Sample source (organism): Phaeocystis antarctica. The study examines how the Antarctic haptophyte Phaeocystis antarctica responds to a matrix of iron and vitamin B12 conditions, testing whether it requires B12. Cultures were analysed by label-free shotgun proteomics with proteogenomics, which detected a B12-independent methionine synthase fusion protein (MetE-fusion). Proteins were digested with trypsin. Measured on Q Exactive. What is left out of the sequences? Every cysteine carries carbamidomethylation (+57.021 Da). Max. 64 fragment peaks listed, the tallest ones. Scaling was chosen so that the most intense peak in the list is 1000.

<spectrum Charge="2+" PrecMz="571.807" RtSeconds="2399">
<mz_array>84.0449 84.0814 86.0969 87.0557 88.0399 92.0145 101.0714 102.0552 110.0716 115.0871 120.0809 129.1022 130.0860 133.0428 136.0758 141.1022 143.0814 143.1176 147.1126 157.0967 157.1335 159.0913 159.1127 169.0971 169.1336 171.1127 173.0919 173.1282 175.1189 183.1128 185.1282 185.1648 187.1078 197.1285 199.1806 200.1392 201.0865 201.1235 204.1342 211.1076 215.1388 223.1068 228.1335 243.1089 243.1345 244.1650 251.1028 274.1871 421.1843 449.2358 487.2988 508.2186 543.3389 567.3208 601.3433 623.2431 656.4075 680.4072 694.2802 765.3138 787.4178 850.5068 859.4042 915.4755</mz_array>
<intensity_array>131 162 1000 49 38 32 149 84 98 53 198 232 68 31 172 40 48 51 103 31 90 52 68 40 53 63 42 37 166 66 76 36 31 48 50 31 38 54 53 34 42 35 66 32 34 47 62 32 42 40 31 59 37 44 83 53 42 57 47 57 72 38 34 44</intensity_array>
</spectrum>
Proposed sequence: LAVDGALCPAR
Assignment confidence: 0.90
Modifications: only the fixed ones
Chemical formula: C48H83N15O15S
Explained intensity: 29%
Bonds covered: 3 of 10
Source protein: Uncharacterized protein (PANT1444_LOCUS14889, A0A7S0HUG8)
Position in protein: 172-182
Taxon: Phaeocystis antarctica
Observed mass: 1141.599 Da
Residues whose order the peaks leave open: L1-A2, D4-A10
Peak labels:
175.12  y_1
859.40  y_8
185.13  b_2
157.13  a_2
86.10  L/I immonium
88.04  D immonium
133.04  C(cam) immonium